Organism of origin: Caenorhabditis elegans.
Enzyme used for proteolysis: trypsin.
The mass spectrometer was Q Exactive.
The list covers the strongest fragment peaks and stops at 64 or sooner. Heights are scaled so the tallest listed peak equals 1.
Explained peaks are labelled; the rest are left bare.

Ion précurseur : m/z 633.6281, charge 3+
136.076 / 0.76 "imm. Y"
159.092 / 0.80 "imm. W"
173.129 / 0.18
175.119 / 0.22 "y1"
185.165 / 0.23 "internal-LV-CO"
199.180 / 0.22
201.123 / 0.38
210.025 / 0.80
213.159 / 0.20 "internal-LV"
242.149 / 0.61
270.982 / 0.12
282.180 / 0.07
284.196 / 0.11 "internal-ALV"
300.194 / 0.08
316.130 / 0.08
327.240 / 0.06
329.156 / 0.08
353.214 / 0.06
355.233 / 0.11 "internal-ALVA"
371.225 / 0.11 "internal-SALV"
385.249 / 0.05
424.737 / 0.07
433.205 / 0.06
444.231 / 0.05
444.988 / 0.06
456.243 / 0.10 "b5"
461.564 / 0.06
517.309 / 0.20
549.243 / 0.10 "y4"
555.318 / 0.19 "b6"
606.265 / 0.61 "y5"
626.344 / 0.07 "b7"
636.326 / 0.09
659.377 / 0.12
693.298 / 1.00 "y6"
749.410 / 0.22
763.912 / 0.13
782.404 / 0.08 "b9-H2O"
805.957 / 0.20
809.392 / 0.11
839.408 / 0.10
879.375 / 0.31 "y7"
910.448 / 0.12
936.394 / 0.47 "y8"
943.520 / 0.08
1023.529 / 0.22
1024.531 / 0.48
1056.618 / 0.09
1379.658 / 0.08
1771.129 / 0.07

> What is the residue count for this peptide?
18 residues.

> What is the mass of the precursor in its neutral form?
The calculation (m/z − 1.00728) × 3 returns 1897.862 Da.

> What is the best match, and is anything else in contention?
SPSALVASSYGWSGNMER 99%

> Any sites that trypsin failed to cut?
Zero missed sites.

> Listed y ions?
y1, y4, y5, y6, y7 and y8.